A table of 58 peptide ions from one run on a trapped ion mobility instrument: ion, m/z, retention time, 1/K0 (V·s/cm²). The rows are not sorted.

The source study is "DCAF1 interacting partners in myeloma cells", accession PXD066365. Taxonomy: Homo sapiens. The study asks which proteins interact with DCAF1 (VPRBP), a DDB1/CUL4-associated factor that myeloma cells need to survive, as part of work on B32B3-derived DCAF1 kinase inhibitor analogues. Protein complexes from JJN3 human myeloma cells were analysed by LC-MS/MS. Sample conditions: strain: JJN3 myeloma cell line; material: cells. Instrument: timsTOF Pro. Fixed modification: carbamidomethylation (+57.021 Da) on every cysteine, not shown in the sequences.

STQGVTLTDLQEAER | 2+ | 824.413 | 68.5 min | 1.032
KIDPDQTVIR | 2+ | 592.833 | 41.1 min | 0.876
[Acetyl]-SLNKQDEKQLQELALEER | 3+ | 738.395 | 87.3 min | 0.937
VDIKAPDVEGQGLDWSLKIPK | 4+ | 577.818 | 91.8 min | 0.877
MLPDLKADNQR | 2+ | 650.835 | 44.5 min | 0.957
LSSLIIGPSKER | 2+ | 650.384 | 50.9 min | 0.972
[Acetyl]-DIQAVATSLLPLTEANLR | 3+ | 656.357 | 78.3 min | 0.870
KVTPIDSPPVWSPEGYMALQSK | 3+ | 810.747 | 91.7 min | 0.921
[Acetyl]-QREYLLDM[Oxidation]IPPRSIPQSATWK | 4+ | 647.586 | 90.0 min | 0.914
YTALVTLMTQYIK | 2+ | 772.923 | 106.1 min | 1.032
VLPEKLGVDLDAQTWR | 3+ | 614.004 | 85.7 min | 0.818
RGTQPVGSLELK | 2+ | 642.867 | 43.6 min | 0.917
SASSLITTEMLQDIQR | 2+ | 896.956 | 95.1 min | 1.068
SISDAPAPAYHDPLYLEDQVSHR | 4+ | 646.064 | 76.8 min | 0.913
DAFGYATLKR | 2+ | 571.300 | 54.0 min | 0.867
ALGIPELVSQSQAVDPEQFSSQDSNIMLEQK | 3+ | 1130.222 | 103.8 min | 1.115
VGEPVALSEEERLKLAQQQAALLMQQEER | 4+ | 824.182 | 94.3 min | 1.028
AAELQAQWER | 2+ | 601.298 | 52.3 min | 0.868
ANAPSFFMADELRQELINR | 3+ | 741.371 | 99.8 min | 0.893
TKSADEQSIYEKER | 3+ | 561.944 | 17.2 min | 0.826
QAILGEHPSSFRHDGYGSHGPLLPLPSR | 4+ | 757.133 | 71.4 min | 0.937
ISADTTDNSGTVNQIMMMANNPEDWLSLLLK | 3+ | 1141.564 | 118.9 min | 1.120
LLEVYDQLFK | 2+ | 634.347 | 96.6 min | 0.935
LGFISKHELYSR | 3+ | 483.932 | 52.2 min | 0.786
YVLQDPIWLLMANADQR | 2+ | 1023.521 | 112.7 min | 1.188
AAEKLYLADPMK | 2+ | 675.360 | 59.5 min | 0.956
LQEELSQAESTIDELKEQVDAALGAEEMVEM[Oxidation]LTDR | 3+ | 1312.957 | 118.4 min | 1.227
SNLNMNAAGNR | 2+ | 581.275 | 34.5 min | 0.848
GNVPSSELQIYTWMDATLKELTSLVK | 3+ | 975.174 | 118.9 min | 1.194
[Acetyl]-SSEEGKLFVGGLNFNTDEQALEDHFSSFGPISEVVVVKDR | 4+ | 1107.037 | 110.1 min | 1.154
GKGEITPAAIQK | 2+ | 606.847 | 35.6 min | 0.894
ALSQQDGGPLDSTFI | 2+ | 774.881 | 96.3 min | 0.996
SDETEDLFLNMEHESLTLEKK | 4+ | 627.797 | 94.5 min | 0.854
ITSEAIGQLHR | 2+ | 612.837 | 43.7 min | 0.929
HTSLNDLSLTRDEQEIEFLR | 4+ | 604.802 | 89.6 min | 0.863
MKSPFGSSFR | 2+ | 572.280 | 52.5 min | 0.884
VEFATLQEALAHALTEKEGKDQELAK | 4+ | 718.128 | 93.9 min | 0.951
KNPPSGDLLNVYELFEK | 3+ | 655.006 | 99.5 min | 0.839
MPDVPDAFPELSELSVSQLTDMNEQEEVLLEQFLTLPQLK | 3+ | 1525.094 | 119.0 min | 1.295
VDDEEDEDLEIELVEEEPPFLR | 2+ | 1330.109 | 110.7 min | 1.303
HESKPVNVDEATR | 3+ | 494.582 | 13.2 min | 0.789
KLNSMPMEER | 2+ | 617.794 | 37.4 min | 0.889
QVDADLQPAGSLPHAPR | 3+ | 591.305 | 59.7 min | 0.895
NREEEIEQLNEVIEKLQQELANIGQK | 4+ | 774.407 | 112.4 min | 0.953
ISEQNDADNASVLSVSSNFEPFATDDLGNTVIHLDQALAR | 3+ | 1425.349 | 112.1 min | 1.216
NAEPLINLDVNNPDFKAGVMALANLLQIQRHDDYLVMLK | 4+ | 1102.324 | 115.9 min | 1.227
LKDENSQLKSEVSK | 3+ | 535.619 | 32.0 min | 0.811
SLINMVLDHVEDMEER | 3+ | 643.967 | 106.9 min | 0.876
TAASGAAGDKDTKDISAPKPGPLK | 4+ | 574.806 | 40.3 min | 0.828
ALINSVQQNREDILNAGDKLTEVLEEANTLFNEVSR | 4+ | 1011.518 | 116.9 min | 1.160
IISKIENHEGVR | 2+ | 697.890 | 32.8 min | 0.973
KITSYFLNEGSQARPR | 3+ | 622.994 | 53.2 min | 0.883
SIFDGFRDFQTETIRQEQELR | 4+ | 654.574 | 96.7 min | 0.847
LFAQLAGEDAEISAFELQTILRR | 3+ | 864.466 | 111.2 min | 1.067
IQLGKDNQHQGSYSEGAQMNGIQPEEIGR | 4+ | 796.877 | 65.2 min | 0.891
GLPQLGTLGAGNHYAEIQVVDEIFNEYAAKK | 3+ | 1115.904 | 107.9 min | 1.272
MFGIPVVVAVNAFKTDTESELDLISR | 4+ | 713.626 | 115.7 min | 0.988
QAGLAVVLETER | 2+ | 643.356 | 72.8 min | 0.939